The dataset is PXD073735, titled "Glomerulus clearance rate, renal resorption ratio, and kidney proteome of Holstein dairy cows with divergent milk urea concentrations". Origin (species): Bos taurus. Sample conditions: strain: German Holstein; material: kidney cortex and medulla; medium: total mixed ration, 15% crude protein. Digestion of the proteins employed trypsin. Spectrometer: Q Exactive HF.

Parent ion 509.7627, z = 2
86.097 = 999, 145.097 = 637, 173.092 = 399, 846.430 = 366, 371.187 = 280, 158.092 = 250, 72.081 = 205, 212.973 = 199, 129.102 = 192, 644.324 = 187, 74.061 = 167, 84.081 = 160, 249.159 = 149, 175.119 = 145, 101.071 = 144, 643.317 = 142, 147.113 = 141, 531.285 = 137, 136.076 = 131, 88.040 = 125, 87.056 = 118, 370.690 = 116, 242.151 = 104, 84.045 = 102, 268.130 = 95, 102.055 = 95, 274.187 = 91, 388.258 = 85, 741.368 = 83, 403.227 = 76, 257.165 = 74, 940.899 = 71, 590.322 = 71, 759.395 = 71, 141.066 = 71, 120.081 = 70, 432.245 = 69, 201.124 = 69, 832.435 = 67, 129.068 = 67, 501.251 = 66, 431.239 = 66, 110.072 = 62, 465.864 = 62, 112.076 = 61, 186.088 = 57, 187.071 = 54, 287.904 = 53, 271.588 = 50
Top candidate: TASDLQEVR
Confidence: secure, 99%
Modifications: none | Molecular formula: C41H71N13O17 | Mass error: +1.7 ppm | Matched intensity: 57% | Species: Bos taurus
Fragment assignments: {"Imm-V": 72.081, "a1": 74.061, "Imm-E-H2O": 84.045, "Imm-L/I": 86.097, "Imm-D": 88.040, "Imm-Q": 101.071, "Imm-E": 102.055, "a2": 145.097, "y1-NH3": 158.092, "b2": 173.092, "y1": 175.119, "internal LQ": 242.151, "y2": 274.187, "y3": 403.227, "precursor-NH3 2+": 501.251, "y4": 531.285, "y6": 759.395, "y7": 846.430}